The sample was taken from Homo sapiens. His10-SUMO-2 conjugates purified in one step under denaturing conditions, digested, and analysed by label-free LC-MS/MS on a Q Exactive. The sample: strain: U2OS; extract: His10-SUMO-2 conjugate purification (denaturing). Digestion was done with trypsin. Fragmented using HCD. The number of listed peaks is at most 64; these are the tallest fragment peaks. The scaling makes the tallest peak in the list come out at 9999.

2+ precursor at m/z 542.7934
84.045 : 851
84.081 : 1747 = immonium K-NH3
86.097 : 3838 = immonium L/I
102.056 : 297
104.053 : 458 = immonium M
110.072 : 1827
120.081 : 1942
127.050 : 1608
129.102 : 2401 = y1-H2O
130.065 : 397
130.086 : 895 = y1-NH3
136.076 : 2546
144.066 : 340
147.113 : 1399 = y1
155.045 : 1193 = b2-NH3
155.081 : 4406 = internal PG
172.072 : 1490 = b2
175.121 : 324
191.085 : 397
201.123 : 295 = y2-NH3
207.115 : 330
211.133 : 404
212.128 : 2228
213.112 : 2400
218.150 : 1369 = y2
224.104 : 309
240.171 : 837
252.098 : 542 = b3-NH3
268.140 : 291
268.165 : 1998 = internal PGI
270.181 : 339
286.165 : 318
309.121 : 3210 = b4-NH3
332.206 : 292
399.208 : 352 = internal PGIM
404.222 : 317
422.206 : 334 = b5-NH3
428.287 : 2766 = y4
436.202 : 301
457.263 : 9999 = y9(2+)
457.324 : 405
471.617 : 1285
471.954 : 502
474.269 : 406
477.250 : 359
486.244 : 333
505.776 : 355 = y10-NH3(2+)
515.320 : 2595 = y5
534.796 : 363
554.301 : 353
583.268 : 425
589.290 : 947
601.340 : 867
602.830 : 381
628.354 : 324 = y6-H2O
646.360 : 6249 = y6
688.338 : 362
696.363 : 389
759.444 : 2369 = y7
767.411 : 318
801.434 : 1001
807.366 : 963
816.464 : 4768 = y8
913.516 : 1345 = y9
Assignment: GNPGIMSPLAK
Certainty: 99%
Elemental formula: C47H81N13O14S
Calculated monoisotopic mass: 1083.5747 Da
Error: -2.2 ppm
Share of listed intensity explained: 67%
Backbone bonds with an ion: 8 of 10
Stretches of unproven order: G1-N2, P8-L9